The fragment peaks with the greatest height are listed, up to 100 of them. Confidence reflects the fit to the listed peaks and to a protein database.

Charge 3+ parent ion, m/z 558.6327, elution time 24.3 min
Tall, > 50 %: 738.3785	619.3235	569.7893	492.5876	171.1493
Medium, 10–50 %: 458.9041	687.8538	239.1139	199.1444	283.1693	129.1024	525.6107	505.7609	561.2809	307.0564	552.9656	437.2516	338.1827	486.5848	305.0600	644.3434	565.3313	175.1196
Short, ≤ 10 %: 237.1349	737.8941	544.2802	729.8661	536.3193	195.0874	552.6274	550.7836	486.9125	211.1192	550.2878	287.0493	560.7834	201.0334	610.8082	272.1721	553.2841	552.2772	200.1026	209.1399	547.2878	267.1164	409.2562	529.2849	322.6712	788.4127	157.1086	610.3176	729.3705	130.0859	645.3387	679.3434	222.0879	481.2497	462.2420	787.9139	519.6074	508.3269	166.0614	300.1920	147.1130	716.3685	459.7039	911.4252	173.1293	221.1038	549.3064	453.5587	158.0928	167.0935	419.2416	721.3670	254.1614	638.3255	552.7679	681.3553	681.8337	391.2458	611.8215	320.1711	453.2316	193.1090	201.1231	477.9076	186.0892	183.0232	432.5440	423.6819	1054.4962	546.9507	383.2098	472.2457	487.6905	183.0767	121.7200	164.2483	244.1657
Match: VVTHVQSGTAEHRPR
Estimated confidence: 99%
Also possible: nothing close
Mods: none; Chemical formula: C70H116N26O22; Mass error: +0.3 ppm; Matched intensity: 73%; Bond coverage: 11 of 14; Taxon: Homo sapiens
Assignments: 157.11 y1-18, 158.09 y1-17, 171.15 a2, 173.13 int. VT-28, 175.12 y1, 199.14 b2, 201.12 int. VT, 209.14 int. HV-28, 211.12 int. TH-28, 221.10 int. TH-18, 237.13 int. HV, 239.11 int. TH, 254.16 y2-18, 272.17 y2, 283.17 y4(2+), 300.19 b3, 320.17 int. VTH-18, 338.18 int. VTH, 383.21 y6(2+), 409.26 a4, 419.24 b4-18, 437.25 b4, 458.90 y12(3+), 462.24 y8(2+), 492.59 y13(3+), 505.76 y9(2+), 508.33 a5, 525.61 y14(3+), 536.32 b5, 552.63 precursor-18(3+), 560.78 y10-18(2+), 561.28 y10-17(2+), 565.33 y4, 569.79 y10(2+), 610.32 y11-18(2+), 610.81 y11-17(2+), 619.32 y11(2+), 679.34 y12-17(2+), 687.85 y12(2+), 729.37 y13-18(2+), 729.87 y13-17(2+), 738.38 y13(2+), 787.91 y14(2+), 788.41 y14(2+) M+1

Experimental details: Species listed for the study: Homo sapiens and Mus musculus. The digestion used trypsin. The instrument used was Q Exactive.